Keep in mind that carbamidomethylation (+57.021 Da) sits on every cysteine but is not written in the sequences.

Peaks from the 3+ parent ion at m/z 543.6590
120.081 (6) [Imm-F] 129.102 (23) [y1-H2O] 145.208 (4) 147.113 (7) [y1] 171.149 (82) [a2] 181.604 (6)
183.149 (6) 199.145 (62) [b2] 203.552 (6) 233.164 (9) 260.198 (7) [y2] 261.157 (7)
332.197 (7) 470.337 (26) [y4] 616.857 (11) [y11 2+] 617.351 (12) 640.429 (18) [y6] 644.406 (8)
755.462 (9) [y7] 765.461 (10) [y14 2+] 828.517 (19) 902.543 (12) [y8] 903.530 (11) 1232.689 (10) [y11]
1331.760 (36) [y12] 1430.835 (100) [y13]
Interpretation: VVVVSDKFDGLPLIK
How sure: almost certain, 99%
Other candidates: none
Formula: C77H129N17O21
Precursor error: +0.2 ppm
Explained intensity: 82%
Protein: BolA-like protein DDB_G0274169 (LOC113500454, A0A7E5W9B6)
Protein positions: 61-75
Organism: Trichoplusia ni

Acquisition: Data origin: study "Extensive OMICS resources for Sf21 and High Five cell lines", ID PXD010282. The study covers Spodoptera frugiperda and Trichoplusia ni. Experimental condition: strain: High Five; material: cells; extract: tryptic peptides, high pH reversed-phase prefractionated; method: MaxQuant Andromeda peak list, HCD FTMS. The sample was digested using trypsin. Fragment m/z values are singly charged equivalents where a charge could be assigned, and as recorded otherwise.